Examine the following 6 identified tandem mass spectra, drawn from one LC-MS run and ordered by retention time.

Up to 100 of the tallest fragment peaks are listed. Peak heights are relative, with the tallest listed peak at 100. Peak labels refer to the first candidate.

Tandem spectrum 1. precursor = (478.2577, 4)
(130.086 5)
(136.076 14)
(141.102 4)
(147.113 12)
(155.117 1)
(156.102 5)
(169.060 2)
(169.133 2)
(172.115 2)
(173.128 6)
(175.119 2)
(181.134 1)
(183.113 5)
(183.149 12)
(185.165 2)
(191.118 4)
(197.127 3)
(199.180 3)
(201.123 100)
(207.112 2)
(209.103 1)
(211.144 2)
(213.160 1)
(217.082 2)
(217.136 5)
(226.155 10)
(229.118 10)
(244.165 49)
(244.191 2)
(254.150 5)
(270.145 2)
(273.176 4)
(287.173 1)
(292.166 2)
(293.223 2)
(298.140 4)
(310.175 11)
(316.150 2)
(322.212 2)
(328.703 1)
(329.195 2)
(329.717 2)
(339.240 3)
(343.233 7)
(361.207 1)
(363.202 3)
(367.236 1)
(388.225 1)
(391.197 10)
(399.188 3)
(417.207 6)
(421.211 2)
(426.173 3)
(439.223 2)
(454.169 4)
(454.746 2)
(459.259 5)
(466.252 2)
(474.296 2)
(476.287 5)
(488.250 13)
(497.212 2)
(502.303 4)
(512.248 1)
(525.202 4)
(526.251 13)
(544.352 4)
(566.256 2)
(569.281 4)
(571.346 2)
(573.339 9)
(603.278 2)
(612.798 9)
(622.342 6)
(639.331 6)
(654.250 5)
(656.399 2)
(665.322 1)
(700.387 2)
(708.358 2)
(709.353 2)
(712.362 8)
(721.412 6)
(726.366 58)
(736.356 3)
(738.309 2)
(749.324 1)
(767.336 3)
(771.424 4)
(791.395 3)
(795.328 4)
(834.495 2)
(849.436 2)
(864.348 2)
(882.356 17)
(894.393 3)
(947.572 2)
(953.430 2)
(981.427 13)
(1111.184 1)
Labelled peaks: [(147.11, "y1 +K"), (244.17, "y2 +P"), (343.23, "y3 +V"), (571.35, "y5 +ID"), (700.39, "y6 +E"), (771.42, "y7 +A"), (454.75, "y8²⁺ +H"), (569.28, "y11²⁺ +GGD"), (612.80, "y12²⁺ +S"), (476.29, "b4"), (573.34, "b5 +P"), (287.17, "b5²⁺"), (130.09, "y1-NH3"), (226.16, "y2-H2O"), (709.35, "y14-NH3²⁺"), (388.23, "b3-NH3"), (459.26, "b4-NH3"), (363.20, "internal KYA"), (136.08, "imm(Y)")]
Leading candidate: IKYAPISGGDHAEIDVPK, confident
Modified residues: none | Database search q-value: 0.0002 | Residues whose order the peaks leave open: I1-A4, G8-D10, I14-D15
Probable co-eluting peptide: AGNNMLLVGVHGPR, charge 3, m/z 478.93; its peaks: y1 175.12, y3 329.20, y4 466.25, y6 622.34, y7 721.41, y8 834.50

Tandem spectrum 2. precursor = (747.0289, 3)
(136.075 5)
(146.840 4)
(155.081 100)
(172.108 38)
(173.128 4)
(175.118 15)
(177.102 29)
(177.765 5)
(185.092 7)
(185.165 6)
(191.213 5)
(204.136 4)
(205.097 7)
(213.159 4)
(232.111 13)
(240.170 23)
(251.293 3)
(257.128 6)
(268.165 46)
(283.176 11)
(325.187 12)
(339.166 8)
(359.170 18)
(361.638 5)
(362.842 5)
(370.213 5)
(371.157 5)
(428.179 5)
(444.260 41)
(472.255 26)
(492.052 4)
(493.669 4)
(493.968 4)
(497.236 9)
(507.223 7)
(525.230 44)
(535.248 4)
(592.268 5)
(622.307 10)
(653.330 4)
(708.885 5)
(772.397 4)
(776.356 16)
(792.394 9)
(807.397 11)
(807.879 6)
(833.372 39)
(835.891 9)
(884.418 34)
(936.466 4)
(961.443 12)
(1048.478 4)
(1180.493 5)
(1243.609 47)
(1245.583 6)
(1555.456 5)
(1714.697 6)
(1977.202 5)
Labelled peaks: [(175.12, "y1 +R"), (535.25, "y5"), (592.27, "y6 +G"), (776.36, "y8 +PS"), (833.37, "y9 +G"), (961.44, "y10 +Q"), (1243.61, "y13 +PGK"), (622.31, "y13²⁺"), (835.89, "y18²⁺"), (884.42, "y19²⁺ +P"), (205.10, "b2 +GF"), (359.17, "b4 +PG"), (472.26, "b5 +L"), (792.39, "b9-H2O"), (177.10, "a2"), (444.26, "a5"), (268.17, "internal PGL"), (283.18, "internal PGK"), (325.19, "internal GLPG"), (339.17, "internal PGPS"), (371.16, "internal PSGE"), (525.23, "internal PGPSGE")]
Leading candidate: GFPGLPGPSGEPGKQGPSGSSGER, probable
Modified residues: none | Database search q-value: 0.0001 | Residues whose order the peaks leave open: G1-F2, P3-G4, G7-E11, P12-K14, P17-S18, S20-E23

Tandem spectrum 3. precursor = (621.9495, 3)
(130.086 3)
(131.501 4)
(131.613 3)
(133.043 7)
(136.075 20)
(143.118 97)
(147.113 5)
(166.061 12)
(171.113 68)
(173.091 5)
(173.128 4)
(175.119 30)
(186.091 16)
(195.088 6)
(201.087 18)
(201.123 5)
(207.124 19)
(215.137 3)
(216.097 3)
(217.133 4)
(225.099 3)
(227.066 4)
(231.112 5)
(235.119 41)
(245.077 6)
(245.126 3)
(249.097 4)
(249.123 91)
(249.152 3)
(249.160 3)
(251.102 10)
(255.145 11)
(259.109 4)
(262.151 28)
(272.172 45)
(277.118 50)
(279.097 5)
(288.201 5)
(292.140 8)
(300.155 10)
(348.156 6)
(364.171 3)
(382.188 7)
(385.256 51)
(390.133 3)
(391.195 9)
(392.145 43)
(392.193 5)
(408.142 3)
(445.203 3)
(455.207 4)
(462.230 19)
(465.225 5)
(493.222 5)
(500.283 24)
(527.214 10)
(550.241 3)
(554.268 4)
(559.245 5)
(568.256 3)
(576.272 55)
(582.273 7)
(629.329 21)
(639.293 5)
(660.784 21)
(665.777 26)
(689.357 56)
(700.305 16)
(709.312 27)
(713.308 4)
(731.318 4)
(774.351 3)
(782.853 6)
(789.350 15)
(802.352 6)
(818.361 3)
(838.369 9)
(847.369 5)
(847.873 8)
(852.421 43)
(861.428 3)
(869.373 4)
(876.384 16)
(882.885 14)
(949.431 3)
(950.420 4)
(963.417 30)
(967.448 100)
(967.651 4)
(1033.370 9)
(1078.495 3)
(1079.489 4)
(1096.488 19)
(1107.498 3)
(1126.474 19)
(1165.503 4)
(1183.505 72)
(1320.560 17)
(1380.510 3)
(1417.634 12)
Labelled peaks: [(175.12, "y1 +R"), (272.17, "y2 +P"), (385.26, "y3 +I"), (500.28, "y4 +D"), (629.33, "y5 +E"), (789.35, "y6 +C(+57.02)"), (876.38, "y7 +S"), (963.42, "y8 +S"), (1126.47, "y9 +Y"), (1183.51, "y10 +G"), (1320.56, "y11 +H"), (660.78, "y11²⁺"), (709.31, "y12²⁺ +P"), (782.85, "y13²⁺ +F"), (847.37, "y14²⁺ +E"), (882.89, "y15²⁺ +A"), (171.11, "b2 +VA"), (300.16, "b3 +E"), (255.15, "y2-NH3"), (1165.50, "y10-H2O"), (700.31, "y12-H2O²⁺"), (838.37, "y14-H2O²⁺"), (143.12, "a2"), (173.09, "internal AE-CO"), (195.09, "internal HG"), (201.09, "internal AE"), (207.12, "internal PH-CO"), (217.13, "internal FP-CO"), (227.07, "internal ED-H2O"), (235.12, "internal PH"), (245.08, "internal ED"), (245.13, "internal FP"), (249.12, "internal EF-CO"), (251.10, "internal YS"), (259.11, "internal EF-H2O"), (277.12, "internal EF"), (292.14, "internal PHG"), (348.16, "internal AEF"), (382.19, "internal FPH"), (455.21, "internal PHGY"), (133.04, "imm(C(cam))"), (136.08, "imm(Y)"), (847.87, "y14²⁺ isotope")]
Leading candidate: VAEFPHGYSSC(+57.02)EDIPR, confident
Modified residues: carbamidomethylation on C11 | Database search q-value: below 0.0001 | Residues whose order the peaks leave open: none

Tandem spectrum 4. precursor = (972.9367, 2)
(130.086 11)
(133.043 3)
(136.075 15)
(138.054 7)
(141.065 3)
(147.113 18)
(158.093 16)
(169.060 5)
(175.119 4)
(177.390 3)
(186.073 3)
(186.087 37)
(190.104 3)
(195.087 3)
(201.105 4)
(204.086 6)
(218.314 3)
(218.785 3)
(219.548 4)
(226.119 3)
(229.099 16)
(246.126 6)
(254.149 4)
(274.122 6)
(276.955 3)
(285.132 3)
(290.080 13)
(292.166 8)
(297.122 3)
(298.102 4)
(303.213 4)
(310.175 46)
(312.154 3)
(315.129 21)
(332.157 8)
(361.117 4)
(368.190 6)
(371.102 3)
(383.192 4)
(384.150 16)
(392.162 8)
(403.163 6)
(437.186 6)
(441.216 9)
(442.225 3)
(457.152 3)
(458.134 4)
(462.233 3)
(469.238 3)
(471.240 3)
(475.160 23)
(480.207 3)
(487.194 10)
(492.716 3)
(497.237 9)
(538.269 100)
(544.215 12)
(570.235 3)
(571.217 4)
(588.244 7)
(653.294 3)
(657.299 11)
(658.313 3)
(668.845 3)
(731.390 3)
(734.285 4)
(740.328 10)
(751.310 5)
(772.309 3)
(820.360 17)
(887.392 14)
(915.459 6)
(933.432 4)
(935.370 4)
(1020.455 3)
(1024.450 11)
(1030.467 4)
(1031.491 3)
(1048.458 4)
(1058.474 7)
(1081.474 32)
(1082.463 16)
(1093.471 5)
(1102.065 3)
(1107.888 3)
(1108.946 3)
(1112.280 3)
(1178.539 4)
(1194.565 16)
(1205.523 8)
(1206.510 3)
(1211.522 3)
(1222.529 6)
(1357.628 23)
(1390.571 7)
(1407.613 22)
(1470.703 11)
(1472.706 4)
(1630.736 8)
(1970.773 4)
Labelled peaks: [(147.11, "y1 +K"), (310.18, "y2 +Y"), (441.22, "y3 +M"), (538.27, "y4 +P"), (653.29, "y5 +D"), (740.33, "y6 +S"), (887.39, "y7 +F"), (1024.45, "y8 +H"), (1081.47, "y9 +G"), (1194.57, "y10 +L"), (1357.63, "y11 +Y"), (1470.70, "y12 +I"), (1630.74, "y13 +C(+57.02)"), (186.09, "b2 +NA"), (315.13, "b3 +E"), (475.16, "b4 +C(+57.02)"), (588.24, "b5 +I"), (751.31, "b6 +Y"), (1058.47, "b9 +LGH"), (1205.52, "b10 +F"), (1407.61, "b12 +SD"), (130.09, "y1-NH3"), (292.17, "y2-H2O"), (169.06, "b2-NH3"), (297.12, "b3-H2O"), (298.10, "b3-NH3"), (457.15, "b4-H2O"), (458.13, "b4-NH3"), (570.24, "b5-H2O"), (571.22, "b5-NH3"), (734.29, "b6-NH3"), (1390.57, "b12-NH3"), (158.09, "a2"), (195.09, "internal GH"), (201.11, "internal PM-CO"), (229.10, "internal PM"), (246.13, "internal C(+57.02)I-CO"), (274.12, "internal C(+57.02)I"), (285.13, "internal HF"), (290.08, "internal EC(+57.02)"), (361.12, "internal AEC(+57.02)"), (392.16, "internal PMY"), (403.16, "internal EC(+57.02)I"), (437.19, "internal C(+57.02)IY"), (487.19, "internal HFSD"), (133.04, "imm(C(cam))"), (136.08, "imm(Y)")]
Leading candidate: NAEC(+57.02)IYLGHFSDPMYK, confident
Modified residues: carbamidomethylation on C4 | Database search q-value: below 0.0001 | Residues whose order the peaks leave open: N1-A2

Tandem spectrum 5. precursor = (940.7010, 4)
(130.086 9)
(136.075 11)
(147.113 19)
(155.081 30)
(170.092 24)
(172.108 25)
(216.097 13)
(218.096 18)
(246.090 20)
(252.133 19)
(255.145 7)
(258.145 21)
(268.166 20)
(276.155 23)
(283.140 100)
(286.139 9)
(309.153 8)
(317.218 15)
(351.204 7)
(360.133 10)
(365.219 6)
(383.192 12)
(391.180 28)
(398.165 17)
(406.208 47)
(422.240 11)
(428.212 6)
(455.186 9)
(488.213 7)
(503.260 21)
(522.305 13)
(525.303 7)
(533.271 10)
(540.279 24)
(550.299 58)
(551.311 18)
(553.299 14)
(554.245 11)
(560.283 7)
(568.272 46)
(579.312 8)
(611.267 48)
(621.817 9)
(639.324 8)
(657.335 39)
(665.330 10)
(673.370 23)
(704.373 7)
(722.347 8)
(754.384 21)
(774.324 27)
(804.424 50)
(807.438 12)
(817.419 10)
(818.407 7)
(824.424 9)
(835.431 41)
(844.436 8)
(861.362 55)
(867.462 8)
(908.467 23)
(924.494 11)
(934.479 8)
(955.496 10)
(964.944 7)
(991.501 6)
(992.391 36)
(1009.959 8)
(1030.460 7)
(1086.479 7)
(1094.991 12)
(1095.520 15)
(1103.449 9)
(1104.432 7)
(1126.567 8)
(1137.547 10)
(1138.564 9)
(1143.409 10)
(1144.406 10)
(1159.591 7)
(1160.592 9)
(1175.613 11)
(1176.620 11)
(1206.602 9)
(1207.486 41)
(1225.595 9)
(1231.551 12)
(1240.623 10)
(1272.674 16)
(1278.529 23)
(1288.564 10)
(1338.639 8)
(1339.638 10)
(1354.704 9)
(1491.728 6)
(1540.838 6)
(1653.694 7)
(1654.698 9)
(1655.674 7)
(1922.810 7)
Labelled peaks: [(147.11, "y1 +K"), (276.16, "y2 +E"), (391.18, "y3 +D"), (554.25, "y4 +Y"), (611.27, "y5 +G"), (774.32, "y6 +Y"), (861.36, "y7 +S"), (1207.49, "y10 +SQM"), (1278.53, "y11 +A"), (1653.69, "y15"), (1086.48, "y21²⁺"), (286.14, "b3 +DGI"), (383.19, "b4 +P"), (568.27, "b6 +GQ"), (665.33, "b7 +P"), (722.35, "b8 +G"), (835.43, "b9 +L"), (1240.62, "b14"), (130.09, "y1-NH3"), (817.42, "b9-H2O"), (818.41, "b9-NH3"), (258.15, "a3"), (540.28, "a6"), (807.44, "a9"), (252.13, "internal PGP"), (268.17, "internal GIP"), (283.14, "internal PGQ"), (309.15, "internal GPPG"), (365.22, "internal PGLP"), (406.21, "internal PGPPG"), (422.24, "internal PGLPG"), (503.26, "internal PGPPGP"), (550.30, "internal PGQPGL"), (136.08, "imm(Y)"), (1654.70, "y15 isotope")]
Leading candidate: DGIPGQPGLPGPPGPPGPPGPPGLGGNFASQMSYGYDEK, confident
Modified residues: none | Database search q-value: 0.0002 | Residues whose order the peaks leave open: D1-I3, G5-Q6, P10-G14, P15-P18, P19-L24, G25-F28, S30-M32

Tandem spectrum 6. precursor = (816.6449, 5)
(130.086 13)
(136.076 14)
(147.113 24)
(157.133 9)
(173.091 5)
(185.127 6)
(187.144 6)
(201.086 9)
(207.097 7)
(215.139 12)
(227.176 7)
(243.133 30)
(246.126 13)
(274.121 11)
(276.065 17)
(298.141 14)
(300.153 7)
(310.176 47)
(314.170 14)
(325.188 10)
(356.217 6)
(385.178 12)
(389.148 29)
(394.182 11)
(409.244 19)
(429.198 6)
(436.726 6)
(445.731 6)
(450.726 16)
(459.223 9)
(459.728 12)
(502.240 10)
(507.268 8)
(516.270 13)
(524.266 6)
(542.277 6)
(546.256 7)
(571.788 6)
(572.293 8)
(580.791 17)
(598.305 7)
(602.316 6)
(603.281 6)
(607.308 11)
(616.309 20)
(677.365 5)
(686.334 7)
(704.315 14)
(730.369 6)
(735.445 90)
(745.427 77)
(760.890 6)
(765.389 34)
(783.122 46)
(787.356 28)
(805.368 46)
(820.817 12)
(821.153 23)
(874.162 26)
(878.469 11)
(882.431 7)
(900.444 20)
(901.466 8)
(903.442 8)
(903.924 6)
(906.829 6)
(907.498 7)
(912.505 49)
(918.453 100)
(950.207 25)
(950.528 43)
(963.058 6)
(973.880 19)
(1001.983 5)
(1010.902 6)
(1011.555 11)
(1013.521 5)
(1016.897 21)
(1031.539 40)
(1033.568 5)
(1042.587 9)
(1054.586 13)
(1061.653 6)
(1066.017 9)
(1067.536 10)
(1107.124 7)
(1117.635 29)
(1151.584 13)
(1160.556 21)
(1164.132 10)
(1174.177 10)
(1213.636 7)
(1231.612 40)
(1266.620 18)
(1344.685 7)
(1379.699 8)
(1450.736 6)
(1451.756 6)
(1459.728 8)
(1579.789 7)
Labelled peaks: [(147.11, "y1 +K"), (310.18, "y2 +Y"), (409.24, "y3 +V"), (524.27, "y4 +D"), (735.45, "y12²⁺"), (1117.64, "y19²⁺"), (745.43, "y19³⁺"), (1174.18, "y20²⁺ +L"), (783.12, "y20³⁺"), (820.82, "y21³⁺ +I"), (874.16, "y22³⁺ +C(+57.02)"), (912.51, "y23³⁺ +D"), (950.21, "y24³⁺ +L"), (973.88, "y25³⁺ +A"), (1016.90, "y26³⁺ +E"), (1054.59, "y27³⁺ +L"), (459.22, "b5"), (546.26, "b6 +S"), (603.28, "b7 +G"), (704.32, "b8 +T"), (805.37, "b9 +T"), (918.45, "b10 +L"), (459.73, "b10²⁺"), (1031.54, "b11 +L"), (516.27, "b11²⁺"), (580.79, "b12²⁺ +E"), (1231.61, "b13 +A"), (616.31, "b13²⁺"), (1344.69, "b14 +L"), (1459.73, "b15 +D"), (730.37, "b15²⁺"), (130.09, "y1-NH3"), (787.36, "b9-H2O"), (394.18, "b9-H2O²⁺"), (900.44, "b10-H2O"), (450.73, "b10-H2O²⁺"), (1013.52, "b11-H2O"), (507.27, "b11-H2O²⁺"), (571.79, "b12-H2O²⁺"), (607.31, "b13-H2O²⁺"), (157.13, "internal AL-CO"), (173.09, "internal EA-CO"), (185.13, "internal AL"), (187.14, "internal TL-CO"), (201.09, "internal EA"), (215.14, "internal TL"), (227.18, "internal LL"), (243.13, "internal LE"), (246.13, "internal C(+57.02)I-CO"), (274.12, "internal C(+57.02)I"), (276.07, "internal DC(+57.02)"), (300.15, "internal ALD"), (314.17, "internal LEA"), (356.22, "internal LLE"), (389.15, "internal LDC(+57.02)"), (429.20, "internal EALD"), (136.08, "imm(Y)"), (572.29, "b12-H2O²⁺ isotope"), (821.15, "y21³⁺ isotope")]
Leading candidate: KDGSASGTTLLEALDC(+57.02)ILPPTRPTDKPLRLPLQDVYK, confident
Modified residues: carbamidomethylation on C16 | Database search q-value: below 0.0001 | Residues whose order the peaks leave open: K1-A5, P19-D25, K26-Q33

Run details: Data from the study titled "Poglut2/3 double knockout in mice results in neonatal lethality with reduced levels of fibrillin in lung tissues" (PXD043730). Taxon: Mus musculus. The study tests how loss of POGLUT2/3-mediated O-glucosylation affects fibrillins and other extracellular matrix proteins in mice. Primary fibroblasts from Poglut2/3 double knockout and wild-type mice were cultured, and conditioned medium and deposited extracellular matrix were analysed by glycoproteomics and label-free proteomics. For digestion, trypsin was used. Mass spectrometer: Q Exactive. Fragmentation method: HCD.